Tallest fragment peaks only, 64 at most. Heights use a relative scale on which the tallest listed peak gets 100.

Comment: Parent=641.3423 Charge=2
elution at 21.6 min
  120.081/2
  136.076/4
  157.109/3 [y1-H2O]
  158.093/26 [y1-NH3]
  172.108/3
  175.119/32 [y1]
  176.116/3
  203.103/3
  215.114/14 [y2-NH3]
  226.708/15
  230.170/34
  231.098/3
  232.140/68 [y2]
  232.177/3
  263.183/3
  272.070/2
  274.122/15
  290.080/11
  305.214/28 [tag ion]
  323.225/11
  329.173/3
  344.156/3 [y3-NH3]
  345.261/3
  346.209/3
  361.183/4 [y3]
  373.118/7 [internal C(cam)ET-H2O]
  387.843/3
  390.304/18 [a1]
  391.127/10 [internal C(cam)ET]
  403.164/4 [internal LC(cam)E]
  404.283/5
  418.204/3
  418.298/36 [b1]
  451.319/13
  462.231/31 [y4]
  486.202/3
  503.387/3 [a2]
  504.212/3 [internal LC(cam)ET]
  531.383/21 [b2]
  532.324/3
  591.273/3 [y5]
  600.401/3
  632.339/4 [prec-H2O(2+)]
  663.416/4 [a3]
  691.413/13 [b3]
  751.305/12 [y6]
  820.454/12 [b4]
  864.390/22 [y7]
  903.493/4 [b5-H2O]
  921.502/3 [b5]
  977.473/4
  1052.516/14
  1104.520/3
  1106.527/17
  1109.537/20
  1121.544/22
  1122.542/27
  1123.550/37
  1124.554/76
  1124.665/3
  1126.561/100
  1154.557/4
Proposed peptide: (tmtpro)-LLC(cam)ETEGR
Posterior probability: 99%
Runners-up: none
Formula: C47[13C]7H93N13[15N]2O18S
Theoretical neutral mass: 1280.6719 Da
Error: -1.5 ppm
Bonds covered: 7 of 7
From protein: Myosin-binding protein C, cardiac-type (Mybpc3, O70468)
Location: 713-720

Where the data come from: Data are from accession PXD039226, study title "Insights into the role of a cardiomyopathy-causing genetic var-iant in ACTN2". The specimen is from Mus musculus. Experimental condition: strain: C57BL/6J; material: embryonic heart ventricle; time: embryonic day 15.5; multiplexed genotypes: wild type and homozygous Actn2 p.Met228Thr (6 each). Protease for the digest: trypsin. The spectra were recorded on Q Exactive HF.